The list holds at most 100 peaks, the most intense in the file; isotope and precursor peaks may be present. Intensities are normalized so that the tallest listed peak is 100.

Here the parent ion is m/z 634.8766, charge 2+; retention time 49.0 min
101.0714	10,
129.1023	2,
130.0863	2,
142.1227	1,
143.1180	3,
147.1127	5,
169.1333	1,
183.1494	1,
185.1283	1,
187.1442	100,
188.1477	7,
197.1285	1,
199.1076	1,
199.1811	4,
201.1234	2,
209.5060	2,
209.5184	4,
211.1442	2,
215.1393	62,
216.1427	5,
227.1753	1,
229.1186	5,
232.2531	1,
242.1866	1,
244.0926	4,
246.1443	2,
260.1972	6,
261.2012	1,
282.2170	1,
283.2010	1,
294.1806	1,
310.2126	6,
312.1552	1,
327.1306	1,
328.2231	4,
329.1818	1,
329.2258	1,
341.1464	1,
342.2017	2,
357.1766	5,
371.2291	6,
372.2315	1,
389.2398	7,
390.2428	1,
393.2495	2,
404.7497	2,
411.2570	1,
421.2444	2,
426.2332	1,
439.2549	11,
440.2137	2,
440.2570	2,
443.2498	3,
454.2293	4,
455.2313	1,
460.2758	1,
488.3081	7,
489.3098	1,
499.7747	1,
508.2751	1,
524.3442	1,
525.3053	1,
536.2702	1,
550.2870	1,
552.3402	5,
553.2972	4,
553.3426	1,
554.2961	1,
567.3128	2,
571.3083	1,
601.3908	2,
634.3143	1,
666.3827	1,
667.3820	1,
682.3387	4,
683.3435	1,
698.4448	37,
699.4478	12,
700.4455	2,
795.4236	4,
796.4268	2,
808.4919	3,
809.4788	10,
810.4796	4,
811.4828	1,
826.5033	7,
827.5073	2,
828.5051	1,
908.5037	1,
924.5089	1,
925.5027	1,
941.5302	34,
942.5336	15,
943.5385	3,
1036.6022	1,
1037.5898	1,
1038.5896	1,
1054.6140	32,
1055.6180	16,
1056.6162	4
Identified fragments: 147.1127 [y1 +K], 260.1972 [y2 +I], 389.2398 [y3 +E], 488.3081 [y4 +V], 601.3908 [y5 +L], 698.4448 [y6 +P], 826.5033 [y7 +Q], 941.5302 [y8 +D], 1054.6140 [y9 +I], 215.1393 [b2 +TL], 328.2231 [b3 +I], 443.2498 [b4 +D], 571.3083 [b5 +Q], 129.1023 [y1-18], 130.0863 [y1-17], 242.1866 [y2-18], 371.2291 [y3-18], 808.4919 [y7-18], 809.4788 [y7-17], 404.7497 [y7-18^2], 924.5089 [y8-17], 1036.6022 [y9-18], 1037.5898 [y9-17], 197.1285 [b2-18], 310.2126 [b3-18], 553.2972 [b5-18], 187.1442 [a2], 183.1494 [int(PL-28)], 199.1811 [int(LI-28)], 201.1234 [int(ID-28)], 211.1442 [int(PL)], 227.1753 [int(LI)], 229.1186 [int(ID)], 244.0926 [int(DQ)], 341.1464 [int(DQP)], 342.2017 [int(LID)], 357.1766 [int(IDQ)], 439.2549 [int(PLVE)], 454.2293 [int(IDQP)], 552.3402 [int(PLVEI)], 101.0714 [Q immonium], 188.1477 [a2 iso1], 216.1427 [b2 iso1], 261.2012 [y2 iso1], 329.2258 [b3 iso1], 372.2315 [y3-18 iso1], 390.2428 [y3 iso1], 440.2570 [int(PLVE) iso1], 455.2313 [int(IDQP) iso1], 489.3098 [y4 iso1], 553.3426 [int(PLVEI) iso1], 554.2961 [b5-18 iso1], 699.4478 [y6 iso1], 700.4455 [y6 iso2], 810.4796 [y7-17 iso1], 811.4828 [y7-17 iso2], 827.5073 [y7 iso1], 828.5051 [y7 iso2], 942.5336 [y8 iso1], 943.5385 [y8 iso2], 1038.5896 [y9-17 iso1], 1055.6180 [y9 iso1], 1056.6162 [y9 iso2]
Peptide: TLIDQPLVEIK (0.99)
Mods: none
Chemical formula: C58H101N13O18
Intensity explained: 91%
Cleavages seen: 9 of 10
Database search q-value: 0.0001
Protein match: 2,3-bisphosphoglycerate-independent phosphoglycerate mutase (gpmI, P74507)
Residues: 512-522
Neutral mass: 1267.739 Da
Residues the ladder does not order: T1-L2

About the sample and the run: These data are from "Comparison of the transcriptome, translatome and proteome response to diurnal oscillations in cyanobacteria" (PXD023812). Sample: Synechocystis sp. PCC 6803 substr. GT-I. The digesting enzyme was trypsin. MS instrument: Q Exactive HF | fragmentation: HCD.